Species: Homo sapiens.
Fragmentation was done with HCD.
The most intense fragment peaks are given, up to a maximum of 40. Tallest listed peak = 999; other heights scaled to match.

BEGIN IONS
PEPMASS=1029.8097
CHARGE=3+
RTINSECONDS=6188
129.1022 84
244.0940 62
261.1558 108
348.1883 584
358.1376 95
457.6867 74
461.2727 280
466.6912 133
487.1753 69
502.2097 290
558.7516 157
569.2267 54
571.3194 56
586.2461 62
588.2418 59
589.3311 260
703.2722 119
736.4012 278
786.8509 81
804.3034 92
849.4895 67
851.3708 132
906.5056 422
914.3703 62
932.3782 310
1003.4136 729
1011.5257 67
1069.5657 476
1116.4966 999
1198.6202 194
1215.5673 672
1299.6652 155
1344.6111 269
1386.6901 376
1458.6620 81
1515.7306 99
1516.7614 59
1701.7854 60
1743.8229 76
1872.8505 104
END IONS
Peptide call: (+42.01)-HTSGYDTQAIVENNESTEYGLFQISNK - 0.99
PTMs: acetylation on the N-terminus; Calculated mass: 3086.4105 Da; Mass error: -1.0 ppm; Share of listed intensity explained: 95%; Cleavages seen: 20 of 26; Source protein: Alpha-lactalbumin (LALBA, P00709); Protein positions: 51-77; Protein's organism: Homo sapiens; Observed mass: 3086.407 Da; Residues whose order the peaks leave open: H1-Y5, T7-Q8, N26-K27
Interpreted peaks:
- 129.10: y1-H2O
- 244.09: internal EN
- 261.16: y2
- 348.19: y3
- 358.14: internal ENN
- 457.69: b8-H2O^2+
- 461.27: y4
- 466.69: b8^2+
- 487.18: internal ENNE
- 502.21: b9^2+
- 558.75: b10^2+
- 571.32: y5-H2O
- 588.24: b5
- 589.33: y5
- 703.27: b6
- 736.40: y6
- 786.85: b14^2+
- 849.49: y7
- 851.37: b15^2+
- 906.51: y8
- 914.37: b8-H2O
- 932.38: b8
- 1003.41: b9
- 1069.57: y9
- 1116.50: b10
- 1198.62: y10
- 1215.57: b11
- 1299.67: y11
- 1344.61: b12
- 1386.69: y12
- 1458.66: b13
- 1515.73: y13
- 1743.82: y15
- 1872.85: y16